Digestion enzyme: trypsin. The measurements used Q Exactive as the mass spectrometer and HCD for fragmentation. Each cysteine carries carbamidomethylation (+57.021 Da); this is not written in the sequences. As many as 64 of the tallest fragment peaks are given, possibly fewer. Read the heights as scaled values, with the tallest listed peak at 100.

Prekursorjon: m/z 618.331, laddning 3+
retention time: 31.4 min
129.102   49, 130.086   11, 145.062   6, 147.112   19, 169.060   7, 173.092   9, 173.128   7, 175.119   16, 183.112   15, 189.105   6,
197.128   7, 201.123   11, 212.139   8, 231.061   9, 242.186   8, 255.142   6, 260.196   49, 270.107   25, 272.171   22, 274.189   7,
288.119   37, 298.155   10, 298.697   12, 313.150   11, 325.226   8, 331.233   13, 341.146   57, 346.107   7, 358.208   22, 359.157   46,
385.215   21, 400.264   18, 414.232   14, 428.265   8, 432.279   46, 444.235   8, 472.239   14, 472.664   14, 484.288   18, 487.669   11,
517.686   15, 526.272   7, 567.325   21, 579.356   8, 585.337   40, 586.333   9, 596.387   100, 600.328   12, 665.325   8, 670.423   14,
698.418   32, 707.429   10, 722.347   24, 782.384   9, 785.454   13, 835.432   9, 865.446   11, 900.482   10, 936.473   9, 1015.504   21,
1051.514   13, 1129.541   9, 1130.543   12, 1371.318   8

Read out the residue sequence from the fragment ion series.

Precursor record: m/z 618.331 | charge 3+ | neutral mass 1851.971 Da.

From a start of water plus a proton (19.018), the y ions read from the C-terminal end:
y1 175.119: +156.101 = R
y2 272.171: +97.052 = P
y3 400.264: +128.093 = K
y5 596.387: +196.123 = possibly P + V
From the last y ion to the whole peptide (MH+): 1256.59 = a gap that this step does not resolve

b fragments, read from the N-terminus, starting with one proton (1.007):
b 385.215: +384.208 = a gap that this step does not resolve
b 484.288: +99.073 = V
b 585.337: +101.049 = T
b 698.418: +113.081 = L/I
b 785.454: +87.036 = S
b 900.482: +115.028 = tentatively D
b 1015.504: +115.022 = D
b 1129.541: +114.037 = N

Across the two ladders, b 1129.541 to the complement of y 596.387: 128.06 = Q

That gives {384.208}VTLS{115.028}DNQ{196.123}KPR; these steps do not settle the rest. Leu and Ile weigh the same, so both are written L.

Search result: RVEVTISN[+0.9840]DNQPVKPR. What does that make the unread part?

The gap of 384.208 is RVE, calculated 384.212.
The gap of 115.028 is N[+0.9840], calculated 115.027.
The gap of 196.123 is PV, calculated 196.121.
Peptide mass: 1851.980 Da (calculated).

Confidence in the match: firm, 98%
Assigned peaks: 175.12 y_1; 255.14 y_2-NH3; 272.17 y_2; 298.70 y_5++; 385.22 b_3; 400.26 y_3; 484.29 b_4; 567.33 b_5-H2O; 579.36 y_5-NH3; 585.34 b_5; 596.39 y_5; 670.42 a_6; 698.42 b_6; 785.45 b_7; 900.48 b_8; 1015.50 b_9; 1051.51 y_9-NH3; 1129.54 b_10; 1130.54 b_10 iso1